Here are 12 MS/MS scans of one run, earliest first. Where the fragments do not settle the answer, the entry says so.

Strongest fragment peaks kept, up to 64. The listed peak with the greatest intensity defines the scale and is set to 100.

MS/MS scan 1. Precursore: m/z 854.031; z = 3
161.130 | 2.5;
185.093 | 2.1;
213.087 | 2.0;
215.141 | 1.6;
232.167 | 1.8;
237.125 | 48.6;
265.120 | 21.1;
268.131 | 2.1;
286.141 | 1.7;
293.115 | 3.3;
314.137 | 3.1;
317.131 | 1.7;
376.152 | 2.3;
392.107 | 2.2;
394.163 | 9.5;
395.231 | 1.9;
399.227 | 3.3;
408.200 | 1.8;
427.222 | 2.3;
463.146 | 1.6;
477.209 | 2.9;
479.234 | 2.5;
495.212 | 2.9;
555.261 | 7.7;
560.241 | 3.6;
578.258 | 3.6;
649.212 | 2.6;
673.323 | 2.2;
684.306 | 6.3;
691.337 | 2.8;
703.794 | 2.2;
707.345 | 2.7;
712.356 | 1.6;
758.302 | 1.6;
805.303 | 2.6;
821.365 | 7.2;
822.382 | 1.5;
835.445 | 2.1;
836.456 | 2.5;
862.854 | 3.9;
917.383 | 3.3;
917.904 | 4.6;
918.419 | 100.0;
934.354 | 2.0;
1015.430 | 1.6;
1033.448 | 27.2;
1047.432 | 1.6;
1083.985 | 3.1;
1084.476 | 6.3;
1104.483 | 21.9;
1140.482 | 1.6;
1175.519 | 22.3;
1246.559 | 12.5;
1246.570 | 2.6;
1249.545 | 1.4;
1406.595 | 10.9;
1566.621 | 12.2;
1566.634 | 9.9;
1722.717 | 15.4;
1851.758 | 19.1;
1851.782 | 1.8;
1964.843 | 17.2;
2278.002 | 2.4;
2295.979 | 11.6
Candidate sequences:
1) TYETTLEK(ac)C(cam)C(cam)AAADPHEC(cam)YAK | 0.20
2) TYETTLEKC(cam)C(cam)AAADPHEC(cam)YAK(ac) | 0.15
Too few site-determining ions to place the modification firmly.
What each peak is (top candidate):
y14+ 1722.717
y15+ 1851.758
y16+ 1964.843
y17++ 1033.448
y19+ 2295.979
b2+ 265.120
b3+ 394.163
b4+ 495.212
y15-H2O++ 917.383
b3-H2O+ 376.152
b6-H2O+ 691.337
a2+ 237.125
int(C(cam)C(cam)A) 392.107
int(C(cam)C(cam)AA) 463.146
int(PHEC(cam)YA) 758.302

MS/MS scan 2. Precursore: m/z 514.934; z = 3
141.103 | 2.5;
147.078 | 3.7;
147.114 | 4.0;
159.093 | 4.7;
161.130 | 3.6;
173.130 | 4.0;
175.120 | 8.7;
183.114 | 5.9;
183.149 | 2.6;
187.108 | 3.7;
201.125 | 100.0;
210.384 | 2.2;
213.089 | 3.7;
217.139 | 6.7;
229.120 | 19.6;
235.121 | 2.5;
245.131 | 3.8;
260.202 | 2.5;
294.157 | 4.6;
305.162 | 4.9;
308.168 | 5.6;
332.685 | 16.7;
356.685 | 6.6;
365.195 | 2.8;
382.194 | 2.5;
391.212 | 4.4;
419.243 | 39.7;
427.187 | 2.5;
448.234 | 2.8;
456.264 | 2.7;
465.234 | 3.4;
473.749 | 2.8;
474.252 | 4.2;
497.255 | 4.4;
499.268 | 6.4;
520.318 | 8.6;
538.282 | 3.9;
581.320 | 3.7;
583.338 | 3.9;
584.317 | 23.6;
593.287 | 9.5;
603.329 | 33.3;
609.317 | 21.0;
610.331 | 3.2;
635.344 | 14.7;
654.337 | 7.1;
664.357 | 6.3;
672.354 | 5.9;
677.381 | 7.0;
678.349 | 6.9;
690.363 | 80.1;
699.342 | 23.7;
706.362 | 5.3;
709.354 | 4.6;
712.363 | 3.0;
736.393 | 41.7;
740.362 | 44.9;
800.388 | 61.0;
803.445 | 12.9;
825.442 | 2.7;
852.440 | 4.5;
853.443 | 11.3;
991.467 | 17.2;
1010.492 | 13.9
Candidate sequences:
1) FPHK(fo)AMISSPPFR | 0.90
Share of listed intensity explained: 41% | Cleavages seen: 9 of 12 | Protein match: Complement factor H-related protein 5 (CFHR5, Q9BXR6) | Position in protein: 543-555 | Species: Homo sapiens
What each peak is:
y1+ 175.120
y3+ 419.243
y5+ 603.329
y6+ 690.363
y7+ 803.445
y10++ 581.320
b2+ 245.131
b3+ 382.194
b4+ 538.282
b5+ 609.317
b5++ 305.162
b6+ 740.362
b7+ 853.443
y4-NH3+ 499.268
y6-H2O+ 672.354
b9-NH3+ 1010.492
a2+ 217.139
a6+ 712.363
int(HK(fo)A) 365.195
int(PHK(fo)) 391.212
int(PHK(fo)AM) 593.287

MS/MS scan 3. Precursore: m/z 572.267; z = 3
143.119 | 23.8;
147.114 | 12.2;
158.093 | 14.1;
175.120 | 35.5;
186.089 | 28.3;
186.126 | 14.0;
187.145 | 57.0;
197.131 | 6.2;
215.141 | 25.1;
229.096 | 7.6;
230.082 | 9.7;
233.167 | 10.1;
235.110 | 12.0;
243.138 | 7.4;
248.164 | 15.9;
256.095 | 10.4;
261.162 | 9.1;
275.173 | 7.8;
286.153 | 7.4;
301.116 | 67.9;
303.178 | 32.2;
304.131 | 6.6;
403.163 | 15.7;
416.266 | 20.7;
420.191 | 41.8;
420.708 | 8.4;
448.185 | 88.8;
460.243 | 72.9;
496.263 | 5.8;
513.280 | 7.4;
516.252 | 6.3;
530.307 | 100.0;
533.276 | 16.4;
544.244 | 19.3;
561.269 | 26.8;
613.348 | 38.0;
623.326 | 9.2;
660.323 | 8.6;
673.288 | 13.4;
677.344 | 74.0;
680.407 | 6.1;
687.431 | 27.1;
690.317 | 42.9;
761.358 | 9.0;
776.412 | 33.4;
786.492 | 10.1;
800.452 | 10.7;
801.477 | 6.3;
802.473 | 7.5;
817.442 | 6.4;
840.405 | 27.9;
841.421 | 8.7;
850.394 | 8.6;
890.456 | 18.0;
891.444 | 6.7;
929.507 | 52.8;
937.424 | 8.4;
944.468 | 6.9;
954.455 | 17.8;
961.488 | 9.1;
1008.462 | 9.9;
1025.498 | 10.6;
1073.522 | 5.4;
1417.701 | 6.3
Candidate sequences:
1) (cam)-AGDFLEANYM(ox)NLQR | 0.70
What each peak is:
y1+ 175.120
y2+ 303.178
y3+ 416.266
y4+ 530.307
y5+ 677.344
y6+ 840.405
y6++ 420.708
y7+ 954.455
y8+ 1025.498
b2+ 186.089
b3+ 301.116
b4+ 448.185
b5+ 561.269
b6+ 690.317
b7+ 761.358
y2-NH3+ 286.153
y4-NH3+ 513.280
y5-CH4SO+ 613.348
y5-NH3+ 660.323
y6-CH4SO+ 776.412
y7-CH4SO+ 890.456
y7-NH3+ 937.424
y8-CH4SO+ 961.488
y8-NH3+ 1008.462
a2+ 158.093
a4+ 420.191
a5+ 533.276
int(LE-CO) 215.141
int(FL-CO) 233.167
int(LE) 243.138
int(FL) 261.162

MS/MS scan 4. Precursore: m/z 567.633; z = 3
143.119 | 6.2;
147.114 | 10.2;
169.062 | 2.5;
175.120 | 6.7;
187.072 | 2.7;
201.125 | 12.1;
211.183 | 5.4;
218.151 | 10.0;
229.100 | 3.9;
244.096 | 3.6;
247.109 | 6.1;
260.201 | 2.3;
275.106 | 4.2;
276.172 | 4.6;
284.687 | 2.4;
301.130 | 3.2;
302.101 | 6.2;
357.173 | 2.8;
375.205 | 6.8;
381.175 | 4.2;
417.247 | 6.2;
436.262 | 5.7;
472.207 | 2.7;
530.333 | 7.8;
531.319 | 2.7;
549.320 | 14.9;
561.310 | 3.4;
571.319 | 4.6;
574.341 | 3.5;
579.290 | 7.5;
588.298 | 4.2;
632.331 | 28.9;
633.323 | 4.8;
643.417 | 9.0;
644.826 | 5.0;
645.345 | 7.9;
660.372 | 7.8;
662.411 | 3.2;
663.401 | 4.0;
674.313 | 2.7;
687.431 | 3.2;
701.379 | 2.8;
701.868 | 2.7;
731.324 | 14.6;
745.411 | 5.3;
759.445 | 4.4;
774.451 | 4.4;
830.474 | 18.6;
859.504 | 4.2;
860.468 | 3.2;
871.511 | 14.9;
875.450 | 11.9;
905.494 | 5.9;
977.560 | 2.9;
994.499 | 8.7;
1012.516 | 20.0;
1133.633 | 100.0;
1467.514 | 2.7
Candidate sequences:
1) EGLLLYHTEN(deam)NVGLK | 0.60
2) EGLLLYHTENN(deam)VGLK | 0.35
Too few site-determining ions to place the modification firmly.
Protein match: Tetraspanin-9 (TSPAN9, O75954) | Position in protein: 121-135 | Species: Homo sapiens
What each peak is (top candidate):
y1+ 147.114
y2+ 260.201
y5+ 530.333
y6+ 645.345
y8+ 875.450
y9+ 1012.516
y10++ 588.298
y11++ 644.826
y12++ 701.379
b2+ 187.072
y9-H2O+ 994.499
y10-H2O++ 579.290
b2-H2O+ 169.062

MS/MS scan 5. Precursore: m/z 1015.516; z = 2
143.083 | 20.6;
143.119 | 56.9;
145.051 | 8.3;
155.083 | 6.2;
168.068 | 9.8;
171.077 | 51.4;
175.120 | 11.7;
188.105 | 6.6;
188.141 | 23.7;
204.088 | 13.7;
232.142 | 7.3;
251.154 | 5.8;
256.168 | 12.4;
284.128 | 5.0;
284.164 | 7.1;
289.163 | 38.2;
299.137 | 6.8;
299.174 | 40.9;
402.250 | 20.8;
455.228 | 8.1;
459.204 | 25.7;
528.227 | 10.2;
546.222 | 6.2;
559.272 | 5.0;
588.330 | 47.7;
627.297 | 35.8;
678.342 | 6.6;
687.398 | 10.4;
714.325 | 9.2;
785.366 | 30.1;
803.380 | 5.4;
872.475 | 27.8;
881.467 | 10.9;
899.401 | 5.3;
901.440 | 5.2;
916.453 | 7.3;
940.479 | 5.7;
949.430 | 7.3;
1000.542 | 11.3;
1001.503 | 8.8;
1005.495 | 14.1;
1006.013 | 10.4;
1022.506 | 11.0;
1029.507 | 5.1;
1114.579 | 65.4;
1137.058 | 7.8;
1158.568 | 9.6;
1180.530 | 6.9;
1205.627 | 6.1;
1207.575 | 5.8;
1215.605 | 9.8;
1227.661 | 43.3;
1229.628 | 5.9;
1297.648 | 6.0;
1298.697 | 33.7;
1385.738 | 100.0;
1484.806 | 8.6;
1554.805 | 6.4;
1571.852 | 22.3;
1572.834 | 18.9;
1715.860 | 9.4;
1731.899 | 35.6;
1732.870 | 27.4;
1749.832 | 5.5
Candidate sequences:
1) (cam)-IQC(cam)SVSALNQGQVWIGGR | 0.65
What each peak is:
y1+ 175.120
y2+ 232.142
y3+ 289.163
y4+ 402.250
y5+ 588.330
y6+ 687.398
y8+ 872.475
y9+ 1000.542
y10+ 1114.579
y11+ 1227.661
y12+ 1298.697
y13+ 1385.738
y14+ 1484.806
y15+ 1571.852
y16+ 1731.899
b2+ 299.174
b3+ 459.204
b7+ 803.380
b8+ 916.453
b10+ 1158.568
b11+ 1215.605
y15-NH3+ 1554.805
b4-H2O+ 528.227
b5-H2O+ 627.297
b6-H2O+ 714.325
b7-H2O+ 785.366
a1+ 143.119

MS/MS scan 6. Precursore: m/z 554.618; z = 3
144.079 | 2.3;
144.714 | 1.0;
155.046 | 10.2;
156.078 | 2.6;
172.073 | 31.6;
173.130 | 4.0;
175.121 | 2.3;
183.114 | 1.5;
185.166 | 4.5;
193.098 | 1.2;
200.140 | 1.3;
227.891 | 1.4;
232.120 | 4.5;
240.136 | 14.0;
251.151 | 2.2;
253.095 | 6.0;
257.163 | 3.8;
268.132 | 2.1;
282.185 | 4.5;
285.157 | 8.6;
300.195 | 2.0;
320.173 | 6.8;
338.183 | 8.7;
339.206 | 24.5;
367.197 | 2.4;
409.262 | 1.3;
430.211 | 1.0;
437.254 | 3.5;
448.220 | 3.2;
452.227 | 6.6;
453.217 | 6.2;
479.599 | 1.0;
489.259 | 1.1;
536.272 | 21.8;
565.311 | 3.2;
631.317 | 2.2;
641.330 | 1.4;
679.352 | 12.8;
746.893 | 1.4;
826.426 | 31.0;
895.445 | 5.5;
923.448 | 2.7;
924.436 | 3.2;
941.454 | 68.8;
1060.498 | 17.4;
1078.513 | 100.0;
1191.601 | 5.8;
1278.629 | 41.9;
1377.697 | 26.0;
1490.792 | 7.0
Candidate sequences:
1) GNLVSIHN(deam)FNINYR | 0.99
Share of listed intensity explained: 75% | Cleavages seen: 12 of 13 | Protein match: Bone marrow proteoglycan (PRG2, P13727) | Position in protein: 131-144 | Species: Homo sapiens
What each peak is:
y1+ 175.121
y2+ 338.183
y3+ 452.227
y4+ 565.311
y5+ 679.352
y6+ 826.426
y7+ 941.454
y8+ 1078.513
y9+ 1191.601
y10+ 1278.629
y11+ 1377.697
y12+ 1490.792
b2+ 172.073
b3+ 285.157
y2-H2O+ 320.173
b2-NH3+ 155.046
b3-NH3+ 268.132
b4-NH3+ 367.197
a2+ 144.079
a3+ 257.163
int(IH) 251.151
int(HN(deam)) 253.095
int(LVS-H2O) 282.185
int(LVS) 300.195
int(VSIH) 437.254

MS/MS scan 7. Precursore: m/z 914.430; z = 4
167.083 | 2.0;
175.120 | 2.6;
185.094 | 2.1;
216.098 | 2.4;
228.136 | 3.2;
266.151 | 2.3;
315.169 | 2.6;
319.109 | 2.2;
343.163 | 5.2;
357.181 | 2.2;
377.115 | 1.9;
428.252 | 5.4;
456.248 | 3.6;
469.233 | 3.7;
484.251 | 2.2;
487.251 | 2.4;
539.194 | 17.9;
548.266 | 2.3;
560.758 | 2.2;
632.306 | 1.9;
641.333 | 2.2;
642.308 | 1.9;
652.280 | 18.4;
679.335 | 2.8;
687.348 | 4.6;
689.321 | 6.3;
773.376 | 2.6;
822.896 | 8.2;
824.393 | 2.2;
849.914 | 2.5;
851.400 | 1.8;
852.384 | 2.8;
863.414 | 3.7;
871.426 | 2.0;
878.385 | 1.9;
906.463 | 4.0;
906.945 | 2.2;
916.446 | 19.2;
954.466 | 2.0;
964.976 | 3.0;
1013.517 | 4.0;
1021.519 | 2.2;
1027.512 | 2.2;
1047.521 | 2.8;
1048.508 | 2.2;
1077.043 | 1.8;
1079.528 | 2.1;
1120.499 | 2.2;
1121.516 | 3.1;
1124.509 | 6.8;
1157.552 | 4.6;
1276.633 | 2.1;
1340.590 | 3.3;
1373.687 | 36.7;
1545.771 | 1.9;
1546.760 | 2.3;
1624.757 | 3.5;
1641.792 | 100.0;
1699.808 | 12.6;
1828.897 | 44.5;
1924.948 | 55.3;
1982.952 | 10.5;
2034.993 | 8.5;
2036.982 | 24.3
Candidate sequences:
1) (cam)-TC(cam)GYIPELEYGYVQPSVPPYQHGVSVEVNC(cam)R | 0.40
What each peak is:
y1+ 175.120
y4+ 548.266
y7+ 863.414
y14+ 1641.792
y17+ 1924.948
b2+ 319.109
b4+ 539.194
b5+ 652.280
b7+ 878.385
b9+ 1120.499
b11+ 1340.590
y14-NH3+ 1624.757
y17-NH3++ 954.466
y18-H2O+ 2034.993
int(PS-H2O) 167.083
int(PS) 185.094
int(VQ) 228.136
int(EVN) 343.163
int(PELE) 469.233
int(PSVPPY) 641.333
int(PELEYG) 689.321

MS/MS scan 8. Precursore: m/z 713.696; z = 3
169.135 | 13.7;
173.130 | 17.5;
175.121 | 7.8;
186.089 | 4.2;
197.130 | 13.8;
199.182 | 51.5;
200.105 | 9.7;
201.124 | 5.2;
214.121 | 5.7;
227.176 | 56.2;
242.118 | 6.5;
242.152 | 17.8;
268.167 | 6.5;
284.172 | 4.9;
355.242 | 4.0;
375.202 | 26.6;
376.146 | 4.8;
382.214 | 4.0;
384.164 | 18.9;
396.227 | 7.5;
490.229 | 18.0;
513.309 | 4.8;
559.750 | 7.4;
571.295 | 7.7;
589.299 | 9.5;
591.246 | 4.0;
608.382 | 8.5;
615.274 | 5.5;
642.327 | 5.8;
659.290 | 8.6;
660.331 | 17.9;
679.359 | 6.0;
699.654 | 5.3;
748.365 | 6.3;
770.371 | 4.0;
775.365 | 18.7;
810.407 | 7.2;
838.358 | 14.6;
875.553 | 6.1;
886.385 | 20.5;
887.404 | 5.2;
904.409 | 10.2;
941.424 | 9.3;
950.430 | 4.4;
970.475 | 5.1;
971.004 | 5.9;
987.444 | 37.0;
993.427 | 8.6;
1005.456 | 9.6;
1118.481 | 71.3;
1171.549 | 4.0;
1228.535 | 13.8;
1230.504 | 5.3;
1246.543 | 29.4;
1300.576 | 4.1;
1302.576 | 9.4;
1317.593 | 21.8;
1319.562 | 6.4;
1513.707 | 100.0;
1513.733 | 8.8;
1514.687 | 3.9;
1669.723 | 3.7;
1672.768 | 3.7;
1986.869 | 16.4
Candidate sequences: unidentified

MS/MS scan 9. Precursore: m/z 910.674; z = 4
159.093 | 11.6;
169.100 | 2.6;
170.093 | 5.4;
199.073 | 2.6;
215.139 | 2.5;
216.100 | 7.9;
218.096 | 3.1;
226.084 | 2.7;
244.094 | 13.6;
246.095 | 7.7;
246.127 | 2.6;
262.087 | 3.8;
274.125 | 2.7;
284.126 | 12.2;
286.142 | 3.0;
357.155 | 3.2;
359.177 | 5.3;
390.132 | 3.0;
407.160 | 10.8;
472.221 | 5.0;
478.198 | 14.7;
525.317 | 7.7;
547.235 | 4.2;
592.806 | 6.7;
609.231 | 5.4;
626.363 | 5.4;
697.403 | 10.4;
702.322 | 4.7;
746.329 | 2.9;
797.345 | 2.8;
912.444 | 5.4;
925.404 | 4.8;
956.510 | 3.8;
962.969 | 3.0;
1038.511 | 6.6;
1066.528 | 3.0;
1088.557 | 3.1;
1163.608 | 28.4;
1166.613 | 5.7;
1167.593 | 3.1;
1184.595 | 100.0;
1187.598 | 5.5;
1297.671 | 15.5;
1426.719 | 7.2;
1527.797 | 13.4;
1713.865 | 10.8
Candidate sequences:
1) NEYAMIGNNM(ox)ITC(cam)IN(deam)GIWTELPMC(cam)VATHQLK | 0.60
2) NEYAMIGNN(deam)M(ox)ITC(cam)INGIWTELPMC(cam)VATHQLK | 0.15
3) NEYAMIGN(deam)NM(ox)ITC(cam)INGIWTELPMC(cam)VATHQLK | 0.15
Protein match: Complement factor H-related protein 5 (CFHR5, Q9BXR6) | Position in protein: 299-329 | Species: Homo sapiens
What each peak is (top candidate):
y4+ 525.317
y5+ 626.363
y6+ 697.403
y8+ 956.510
y10+ 1184.595
y10++ 592.806
y11+ 1297.671
y12+ 1426.719
y13+ 1527.797
y14+ 1713.865
b2+ 244.094
b3+ 407.160
b4+ 478.198
b5+ 609.231
y10-NH3+ 1167.593
b2-H2O+ 226.084
b3-NH3+ 390.132
a2+ 216.100
int(IT) 215.139
int(C(cam)I-CO) 246.127
int(NM(ox)) 262.087
int(C(cam)I) 274.125
int(IN(deam)G) 286.142
int(N(deam)GIW) 472.221
immonium W 159.093

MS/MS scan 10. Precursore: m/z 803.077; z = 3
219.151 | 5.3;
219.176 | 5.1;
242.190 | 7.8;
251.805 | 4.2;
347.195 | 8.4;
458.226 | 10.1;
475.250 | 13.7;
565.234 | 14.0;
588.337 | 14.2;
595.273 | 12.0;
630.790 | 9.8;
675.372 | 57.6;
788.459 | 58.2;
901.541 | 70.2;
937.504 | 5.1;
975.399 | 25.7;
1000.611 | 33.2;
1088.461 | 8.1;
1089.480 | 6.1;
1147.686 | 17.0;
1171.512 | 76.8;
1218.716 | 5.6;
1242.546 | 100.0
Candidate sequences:
1) NNNEK(ac)DM(ox)ALTAFVLISLQEAK | 0.60
2) (ac)-NNNEKDM(ox)ALTAFVLISLQEAK | 0.25
Too few site-determining ions to place the modification firmly.
Protein match: Complement C3 (C3, P01024) | Position in protein: 1135-1155 | Species: Homo sapiens
What each peak is (top candidate):
y3+ 347.195
y4+ 475.250
y5+ 588.337
y6+ 675.372
y7+ 788.459
y8+ 901.541
y9+ 1000.611
y10+ 1147.686
y11+ 1218.716
b8+ 975.399
b9+ 1088.461
b10++ 595.273
b11++ 630.790
y4-NH3+ 458.226
b10-H2O+ 1171.512
b11-H2O+ 1242.546

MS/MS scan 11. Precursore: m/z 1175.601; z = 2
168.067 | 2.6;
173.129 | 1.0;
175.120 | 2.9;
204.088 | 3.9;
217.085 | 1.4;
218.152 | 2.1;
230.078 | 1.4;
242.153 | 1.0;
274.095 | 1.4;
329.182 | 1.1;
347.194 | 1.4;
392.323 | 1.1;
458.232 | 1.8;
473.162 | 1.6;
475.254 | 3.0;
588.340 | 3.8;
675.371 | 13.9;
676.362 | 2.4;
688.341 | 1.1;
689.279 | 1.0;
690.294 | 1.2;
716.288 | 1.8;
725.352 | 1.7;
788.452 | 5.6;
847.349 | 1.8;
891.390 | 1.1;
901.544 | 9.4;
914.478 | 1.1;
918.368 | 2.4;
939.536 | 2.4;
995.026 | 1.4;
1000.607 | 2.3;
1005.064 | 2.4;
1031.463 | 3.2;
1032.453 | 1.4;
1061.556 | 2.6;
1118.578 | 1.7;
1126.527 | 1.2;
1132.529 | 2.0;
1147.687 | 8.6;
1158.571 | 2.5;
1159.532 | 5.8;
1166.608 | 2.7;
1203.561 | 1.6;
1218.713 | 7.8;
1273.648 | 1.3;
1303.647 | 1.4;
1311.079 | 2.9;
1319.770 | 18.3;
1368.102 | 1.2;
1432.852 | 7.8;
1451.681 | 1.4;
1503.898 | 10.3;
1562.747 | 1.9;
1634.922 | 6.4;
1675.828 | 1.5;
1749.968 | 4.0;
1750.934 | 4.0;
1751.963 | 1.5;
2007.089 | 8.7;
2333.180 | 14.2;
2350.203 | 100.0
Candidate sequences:
1) NN(deam)NEKDMALTAFVLISLQEAK | 0.45
2) N(deam)NNEKDMALTAFVLISLQEAK | 0.40
3) NNN(deam)EKDMALTAFVLISLQEAK | 0.10
Too few site-determining ions to place the modification firmly.
Protein match: Complement C3 (C3, P01024) | Position in protein: 1135-1155 | Species: Homo sapiens
What each peak is (top candidate):
y2+ 218.152
y3+ 347.194
y4+ 475.254
y5+ 588.340
y6+ 675.371
y7+ 788.452
y8+ 901.544
y9+ 1000.607
y10+ 1147.687
y11+ 1218.713
y12+ 1319.770
y13+ 1432.852
y14+ 1503.898
y15+ 1634.922
y16+ 1749.968
y17++ 939.536
y18+ 2007.089
y20++ 1118.578
b2+ 230.078
b4+ 473.162
b6+ 716.288
b8+ 918.368
b9+ 1031.463
b11+ 1203.561
b13++ 725.352
b14+ 1562.747
b15+ 1675.828
y3-H2O+ 329.182
y4-NH3+ 458.232
y18-H2O++ 995.026
parent-H2O++ 1166.608
parent+ 2350.203
int(LQ) 242.153

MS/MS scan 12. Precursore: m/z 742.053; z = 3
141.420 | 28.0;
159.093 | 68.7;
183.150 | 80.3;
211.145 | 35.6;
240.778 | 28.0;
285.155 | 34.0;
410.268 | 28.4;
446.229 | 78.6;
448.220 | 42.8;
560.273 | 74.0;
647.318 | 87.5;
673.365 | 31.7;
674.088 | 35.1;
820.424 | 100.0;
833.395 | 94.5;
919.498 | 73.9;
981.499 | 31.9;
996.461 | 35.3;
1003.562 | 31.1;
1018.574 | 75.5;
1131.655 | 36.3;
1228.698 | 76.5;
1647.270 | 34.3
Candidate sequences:
1) (cam)-LNYAQWYPIVVFLNPDSK | 0.70
What each peak is:
y4+ 446.229
y5+ 560.273
y6+ 673.365
y7+ 820.424
y8+ 919.498
y9+ 1018.574
y10+ 1131.655
y11+ 1228.698
b2+ 285.155
b3+ 448.220
b5+ 647.318
b6+ 833.395
b7+ 996.461
int(PI-CO) 183.150
int(PI) 211.145
immonium W 159.093

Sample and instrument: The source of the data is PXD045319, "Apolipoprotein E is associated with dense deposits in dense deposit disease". Sample species: Homo sapiens. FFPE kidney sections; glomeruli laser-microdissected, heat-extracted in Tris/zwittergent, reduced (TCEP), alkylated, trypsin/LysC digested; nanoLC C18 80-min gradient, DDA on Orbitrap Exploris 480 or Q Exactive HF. Sample conditions: material: laser-microdissected glomeruli (FFPE kidney biopsy); clinical group: C3 glomerulonephritis. Proteins were proteolysed with trypsin.